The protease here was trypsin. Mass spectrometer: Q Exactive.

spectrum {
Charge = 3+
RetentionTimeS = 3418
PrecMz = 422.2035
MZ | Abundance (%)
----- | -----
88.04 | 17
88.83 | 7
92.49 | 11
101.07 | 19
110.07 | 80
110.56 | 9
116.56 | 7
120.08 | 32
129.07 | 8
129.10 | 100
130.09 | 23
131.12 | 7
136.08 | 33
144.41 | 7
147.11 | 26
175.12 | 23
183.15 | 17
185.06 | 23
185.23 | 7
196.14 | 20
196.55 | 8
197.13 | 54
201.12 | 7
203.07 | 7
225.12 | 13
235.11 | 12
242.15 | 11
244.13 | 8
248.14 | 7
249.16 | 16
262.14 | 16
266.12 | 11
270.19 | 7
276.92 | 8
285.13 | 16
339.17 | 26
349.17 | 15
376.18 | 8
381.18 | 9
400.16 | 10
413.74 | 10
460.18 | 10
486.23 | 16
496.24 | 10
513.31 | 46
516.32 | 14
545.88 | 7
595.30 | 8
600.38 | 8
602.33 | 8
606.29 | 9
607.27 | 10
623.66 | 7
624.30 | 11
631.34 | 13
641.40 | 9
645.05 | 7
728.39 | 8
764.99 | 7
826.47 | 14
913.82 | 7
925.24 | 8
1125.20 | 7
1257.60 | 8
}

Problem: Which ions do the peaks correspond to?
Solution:
m/z 147.11: y1 +K
m/z 262.14: y2 +D
m/z 349.17: y3 +S
m/z 496.24: y4 +F
m/z 624.30: y5 +Q
m/z 381.18: y6²⁺ +H
m/z 242.15: b2 +QL
m/z 129.10: y1-H2O
m/z 130.09: y1-NH3
m/z 244.13: y2-H2O
m/z 606.29: y5-H2O
m/z 607.27: y5-NH3
m/z 225.12: b2-NH3
m/z 339.17: b3-H2O
m/z 486.23: b4-H2O
m/z 376.18: b6-H2O²⁺
m/z 101.07: a1
m/z 400.16: internal DFH
m/z 88.04: D immonium
m/z 110.07: H immonium
m/z 120.08: F immonium

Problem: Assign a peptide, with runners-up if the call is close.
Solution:
  QLDFHQFSDK | 0.99

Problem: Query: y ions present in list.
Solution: y1, y2, y3, y4, y5 and y6.

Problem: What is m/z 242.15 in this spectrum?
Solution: m/z: 242.15 | Ion: b2 | Description: the first 2 residues (QL), charge 1+